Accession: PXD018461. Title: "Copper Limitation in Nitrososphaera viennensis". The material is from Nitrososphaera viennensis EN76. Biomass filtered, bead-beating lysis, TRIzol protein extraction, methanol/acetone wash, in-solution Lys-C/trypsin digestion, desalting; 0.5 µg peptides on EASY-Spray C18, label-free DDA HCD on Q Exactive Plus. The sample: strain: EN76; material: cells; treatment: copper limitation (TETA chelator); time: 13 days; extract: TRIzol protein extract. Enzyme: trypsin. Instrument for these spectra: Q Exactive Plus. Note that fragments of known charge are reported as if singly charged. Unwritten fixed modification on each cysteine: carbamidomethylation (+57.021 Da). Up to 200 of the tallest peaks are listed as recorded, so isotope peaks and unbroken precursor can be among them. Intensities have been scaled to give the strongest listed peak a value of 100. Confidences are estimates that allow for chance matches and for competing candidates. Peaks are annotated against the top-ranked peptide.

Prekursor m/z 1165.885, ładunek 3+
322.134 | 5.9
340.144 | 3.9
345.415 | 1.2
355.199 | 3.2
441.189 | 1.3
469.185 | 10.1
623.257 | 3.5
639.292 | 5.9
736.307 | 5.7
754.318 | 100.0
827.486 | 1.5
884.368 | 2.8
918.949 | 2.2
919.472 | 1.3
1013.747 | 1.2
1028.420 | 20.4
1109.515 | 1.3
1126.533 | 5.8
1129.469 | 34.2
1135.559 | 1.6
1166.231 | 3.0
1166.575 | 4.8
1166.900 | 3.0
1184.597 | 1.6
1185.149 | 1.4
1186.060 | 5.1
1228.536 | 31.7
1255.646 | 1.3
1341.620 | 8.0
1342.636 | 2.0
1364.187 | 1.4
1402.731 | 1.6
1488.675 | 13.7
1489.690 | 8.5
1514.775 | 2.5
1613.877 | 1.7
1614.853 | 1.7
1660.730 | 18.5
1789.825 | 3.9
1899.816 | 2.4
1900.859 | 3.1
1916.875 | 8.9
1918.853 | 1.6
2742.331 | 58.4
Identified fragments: 754.318 is b7, 2742.331 is y25, 1129.469 is y11, 1228.536 is y12, 1028.420 is y10, 1660.730 is y16, 469.185 is b4, 1341.620 is y13, 322.134 is b3-H2O, 639.292 is b6, 1126.533 is b10, 736.307 is b7-H2O, 340.144 is b3, 623.257 is y6, 355.199 is int. PEK, 884.368 is y8, 1899.816 is y18-NH3, 1109.515 is b10-NH3, 441.189 is a4
Proposed peptide: HAMEGIDPKFPEKVQQGDFLVTGSNFGCGSSR (confidence 90%)
Modified residues: only the fixed ones
Formula: C151H231N43O49S2
Matched intensity: 80%
Bonds covered: 12 of 31
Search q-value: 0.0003
Protein's organism: Nitrososphaera viennensis
Order taken from the database: H1-M3, G5-I6, P8-F10, P11-Q16, G17-F19, G23-S24, N25-F26, G27-R32